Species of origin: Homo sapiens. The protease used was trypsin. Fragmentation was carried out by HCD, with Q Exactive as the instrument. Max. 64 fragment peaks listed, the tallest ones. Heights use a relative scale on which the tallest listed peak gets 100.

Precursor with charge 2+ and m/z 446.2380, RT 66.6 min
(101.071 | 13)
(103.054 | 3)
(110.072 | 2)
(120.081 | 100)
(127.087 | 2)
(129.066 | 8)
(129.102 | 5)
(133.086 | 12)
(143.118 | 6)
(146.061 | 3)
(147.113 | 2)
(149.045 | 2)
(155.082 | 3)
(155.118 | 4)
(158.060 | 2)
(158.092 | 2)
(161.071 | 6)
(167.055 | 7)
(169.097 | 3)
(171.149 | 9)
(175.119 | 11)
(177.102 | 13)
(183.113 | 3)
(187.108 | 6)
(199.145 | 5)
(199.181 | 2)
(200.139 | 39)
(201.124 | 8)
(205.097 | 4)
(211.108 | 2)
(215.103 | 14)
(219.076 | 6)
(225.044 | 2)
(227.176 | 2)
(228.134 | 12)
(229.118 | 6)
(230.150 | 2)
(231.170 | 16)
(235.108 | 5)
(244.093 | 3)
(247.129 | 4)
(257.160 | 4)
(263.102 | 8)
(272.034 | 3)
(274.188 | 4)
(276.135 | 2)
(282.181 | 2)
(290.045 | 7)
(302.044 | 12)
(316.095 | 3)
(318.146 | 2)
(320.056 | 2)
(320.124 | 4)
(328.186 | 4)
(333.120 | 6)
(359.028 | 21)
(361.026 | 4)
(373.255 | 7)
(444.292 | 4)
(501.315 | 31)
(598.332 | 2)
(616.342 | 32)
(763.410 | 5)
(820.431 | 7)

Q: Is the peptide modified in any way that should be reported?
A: No.

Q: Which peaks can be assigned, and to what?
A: a2 = 101.071, imm F = 120.081, b2 = 129.066, y1-NH3 = 158.092, VV-CO internal = 171.149, y1 = 175.119, GF-CO internal = 177.102, VV internal = 199.145, GF internal = 205.097, GAV internal = 228.134, FD-CO internal = 235.108, DGA internal = 244.093, y2-NH3 = 257.160, FD internal = 263.102, y2 = 274.188, b3 = 276.135, GFD internal = 320.124, y3 = 373.255, y4 = 444.292, y5 = 501.315, y6-H2O = 598.332, y6 = 616.342, y7 = 763.410, y8 = 820.431

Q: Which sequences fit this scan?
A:
  AGFDGAVVR (prob. 99%)

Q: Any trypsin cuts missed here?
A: Count: 0.

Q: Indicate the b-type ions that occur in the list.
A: b2 and b3.